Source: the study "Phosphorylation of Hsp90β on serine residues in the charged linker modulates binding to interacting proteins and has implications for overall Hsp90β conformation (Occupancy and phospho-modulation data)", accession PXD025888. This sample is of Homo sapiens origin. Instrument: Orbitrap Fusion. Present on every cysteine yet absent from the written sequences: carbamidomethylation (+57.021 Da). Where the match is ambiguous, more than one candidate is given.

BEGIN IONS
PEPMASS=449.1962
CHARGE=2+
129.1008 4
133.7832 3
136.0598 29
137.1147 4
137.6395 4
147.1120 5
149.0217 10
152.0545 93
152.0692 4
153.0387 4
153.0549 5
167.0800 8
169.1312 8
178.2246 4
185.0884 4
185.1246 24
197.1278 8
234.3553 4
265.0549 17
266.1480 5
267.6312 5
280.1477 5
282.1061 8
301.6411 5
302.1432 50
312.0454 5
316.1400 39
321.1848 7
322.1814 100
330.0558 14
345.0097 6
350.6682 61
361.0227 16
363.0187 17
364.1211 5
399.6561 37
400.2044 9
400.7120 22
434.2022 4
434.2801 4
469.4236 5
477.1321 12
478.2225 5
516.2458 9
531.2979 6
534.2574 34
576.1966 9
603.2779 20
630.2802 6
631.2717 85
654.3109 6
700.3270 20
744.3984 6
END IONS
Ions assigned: y1 +R(+10.01) (185.1246), y2 +H (322.1814), y4 +PD (534.2574), y4 2+ (267.6312), y6 2+ +PS(+79.97) (399.6561), b2 +VP (197.1278), b3 +S(+79.97) (364.1211), b5 +PD (576.1966), y4-H2O (516.2458), y5-H3PO4 (603.2779), y5-H3PO4 2+ (302.1432), y6-H3PO4 (700.3270), y6-H3PO4 2+ (350.6682), b3-H3PO4 (266.1480), b5-H3PO4 (478.2225), a2 (169.1312), prec-H3PO4 2+ (400.2044), PS(+79.97) internal (265.0549), PS(+79.97)PD internal (477.1321)
Top candidate: VPS(+79.97)PDHR(+10.01), 99%
Modifications: phosphorylation on S3 and a heavy SILAC label on R7; Elemental formula: C28[13C]6H55N8[15N]4O14P; Monoisotopic mass: 896.3781 Da; Error: -0.3 ppm; Share of listed intensity explained: 49%; From protein: Pre-mRNA-splicing factor 38A (PRPF38A, Q8NAV1); Neutral mass: 896.378 Da; Order not shown by the fragments: P4-D5